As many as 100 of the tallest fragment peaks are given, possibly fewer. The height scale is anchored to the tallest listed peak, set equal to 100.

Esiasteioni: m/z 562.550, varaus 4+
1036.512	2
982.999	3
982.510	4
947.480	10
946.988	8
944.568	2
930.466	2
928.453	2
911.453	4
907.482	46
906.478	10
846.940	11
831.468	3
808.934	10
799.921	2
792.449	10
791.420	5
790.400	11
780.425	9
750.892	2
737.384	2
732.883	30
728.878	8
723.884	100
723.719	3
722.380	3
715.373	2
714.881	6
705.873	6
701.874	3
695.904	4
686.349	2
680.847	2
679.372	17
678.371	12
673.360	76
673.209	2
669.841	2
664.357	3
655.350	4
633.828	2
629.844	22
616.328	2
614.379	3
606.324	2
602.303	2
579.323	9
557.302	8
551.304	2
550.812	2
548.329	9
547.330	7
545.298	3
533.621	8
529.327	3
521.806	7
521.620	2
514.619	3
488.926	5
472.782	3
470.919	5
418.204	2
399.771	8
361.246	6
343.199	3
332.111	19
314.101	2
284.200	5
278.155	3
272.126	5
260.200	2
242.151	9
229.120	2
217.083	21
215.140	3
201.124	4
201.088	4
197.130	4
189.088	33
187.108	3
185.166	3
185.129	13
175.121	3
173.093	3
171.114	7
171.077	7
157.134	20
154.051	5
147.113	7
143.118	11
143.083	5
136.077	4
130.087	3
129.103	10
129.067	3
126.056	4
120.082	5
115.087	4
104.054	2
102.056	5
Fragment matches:
| m/z | ion |
|---|---|
| 723.884 | y12-H2O(2+) |
| 732.883 | y12(2+) |
| 157.134 | a2 |
| 185.129 | b2 |
| 846.940 | y14(2+) |
| 790.400 | y13(2+) |
| 129.103 | y1-H2O |
| 242.151 | internal VAA |
| 946.988 | y16(2+) |
| 147.113 | y1 |
| 102.056 | imm(E) |
| 284.200 | b3 |
| 488.926 | y12(3+) |
| 272.126 | internal AAE |
| 120.082 | imm(F) |
| 911.453 | y15(2+) |
| 982.510 | y17(2+) |
| 130.087 | y1-NH3 |
| 278.155 | y2 |
| 633.828 | y10(2+) |
| 104.054 | imm(M) |
| 606.324 | y5 |
Putative peptide: AIVAAELDPTFRDELAEKMK
Match confidence: 0.99
Modifications: none
Molecular formula: C99H163N25O32S
Matched intensity: 32%
From protein: Fe-S oxidoreductase (SAMN02745219_00968, A0A1M6DM28)
Residues: 3-22

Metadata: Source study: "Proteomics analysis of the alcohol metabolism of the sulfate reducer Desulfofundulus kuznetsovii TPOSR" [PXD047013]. The analysed material came from Desulfofundulus sp. TPOSR. Experimental condition: strain: TPOSR (DSM 110707); genome: GCF_011393055.1; material: cells; treatment: lactate (20 mM) as electron donor; time: mid-exponential phase. Digestion protease: trypsin. Instrument: Orbitrap Exploris 480, HCD.